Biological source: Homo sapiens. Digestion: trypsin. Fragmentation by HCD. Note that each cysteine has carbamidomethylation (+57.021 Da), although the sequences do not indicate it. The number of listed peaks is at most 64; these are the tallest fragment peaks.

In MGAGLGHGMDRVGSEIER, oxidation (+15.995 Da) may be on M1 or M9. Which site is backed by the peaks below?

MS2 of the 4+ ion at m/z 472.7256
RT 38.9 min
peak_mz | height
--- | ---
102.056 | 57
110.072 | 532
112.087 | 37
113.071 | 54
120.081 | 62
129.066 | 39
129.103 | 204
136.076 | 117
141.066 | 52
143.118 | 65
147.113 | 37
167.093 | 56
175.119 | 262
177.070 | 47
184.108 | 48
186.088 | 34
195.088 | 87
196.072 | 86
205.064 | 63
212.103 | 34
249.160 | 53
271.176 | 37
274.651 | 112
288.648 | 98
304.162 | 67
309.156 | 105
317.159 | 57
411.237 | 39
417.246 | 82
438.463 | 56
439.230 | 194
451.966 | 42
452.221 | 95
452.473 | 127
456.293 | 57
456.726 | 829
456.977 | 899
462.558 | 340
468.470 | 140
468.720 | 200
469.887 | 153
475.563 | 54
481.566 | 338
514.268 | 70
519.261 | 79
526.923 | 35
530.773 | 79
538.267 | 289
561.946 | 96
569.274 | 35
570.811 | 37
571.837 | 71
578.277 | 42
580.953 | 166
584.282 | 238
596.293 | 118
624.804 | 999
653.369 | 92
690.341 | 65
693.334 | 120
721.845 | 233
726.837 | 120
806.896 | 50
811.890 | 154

Ion(s) y_12+++ at 462.558, y_13+++ at 481.566 and y_11++ at 624.804: match for M1, no match for M9. The modification is placed on M1, which gives M[+15.9949]GAGLGHGMDRVGSEIER.

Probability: 0.99
Peak labels:
102.056,E immonium
110.072,H immonium
112.087,R-NH3 immonium
129.066,internal-GA
141.066,b_2-CH4SO
167.093,internal-GH-CO
175.119,y_1
177.070,a_2
186.088,internal-GAG
195.088,internal-GH
205.064,b_2
212.103,b_3-CH4SO
304.162,y_2
417.246,y_3
439.230,b_6-CH4SO
456.726,precursor-CH4SO++++
456.977,precursor-CH4SO++++ 13C
462.558,y_12+++
468.470,precursor-NH3++++
468.720,precursor-NH3++++ 13C
481.566,y_13+++
519.261,y_14+++
530.773,y_9++
538.267,y_15+++
561.946,y_16+++
580.953,y_17+++
596.293,y_10++
624.804,y_11++
690.341,y_6
693.334,y_12++
721.845,y_13++
806.896,y_15++